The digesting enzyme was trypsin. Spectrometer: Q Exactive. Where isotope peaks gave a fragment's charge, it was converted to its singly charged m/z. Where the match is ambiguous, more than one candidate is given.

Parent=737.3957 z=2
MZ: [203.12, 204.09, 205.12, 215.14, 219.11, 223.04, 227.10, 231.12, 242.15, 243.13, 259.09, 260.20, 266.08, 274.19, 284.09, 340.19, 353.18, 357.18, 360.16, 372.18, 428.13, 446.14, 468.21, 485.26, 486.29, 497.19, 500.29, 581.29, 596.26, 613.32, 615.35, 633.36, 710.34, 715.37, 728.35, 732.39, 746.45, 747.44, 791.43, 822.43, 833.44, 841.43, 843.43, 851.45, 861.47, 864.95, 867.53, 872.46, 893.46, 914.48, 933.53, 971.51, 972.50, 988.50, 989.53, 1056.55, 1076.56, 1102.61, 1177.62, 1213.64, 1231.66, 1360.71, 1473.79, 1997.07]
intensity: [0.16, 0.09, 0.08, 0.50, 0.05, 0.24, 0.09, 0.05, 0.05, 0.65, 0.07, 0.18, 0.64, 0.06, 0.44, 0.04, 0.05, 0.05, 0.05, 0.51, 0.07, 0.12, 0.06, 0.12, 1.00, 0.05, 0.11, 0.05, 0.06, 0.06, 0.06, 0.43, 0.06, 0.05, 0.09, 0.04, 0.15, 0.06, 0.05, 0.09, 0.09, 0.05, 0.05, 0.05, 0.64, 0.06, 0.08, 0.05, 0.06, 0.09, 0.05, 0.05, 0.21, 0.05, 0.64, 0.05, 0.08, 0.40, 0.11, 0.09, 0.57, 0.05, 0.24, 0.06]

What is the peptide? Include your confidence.
LEELQDLFPEIK
P(correct): 99%

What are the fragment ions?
{"y2": 260.20, "y4": 486.29, "y5": 633.36, "y6": 746.45, "y7": 861.47, "y8": 989.53, "y9": 1102.61, "y10": 1231.66, "y11": 1360.71, "b2": 243.13, "b3": 372.18, "b4": 485.26, "b5": 613.32, "b6": 728.35, "b7": 841.43, "b8": 988.50, "y5-18": 615.35, "y8-18": 971.51, "y8-17": 972.50, "y10-18": 1213.64, "b6-18": 710.34, "a2": 215.14, "prec": 1473.79, "PE internal": 227.10, "LQ internal": 242.15, "EE internal": 259.09, "PEI internal": 340.19, "LQD internal": 357.18}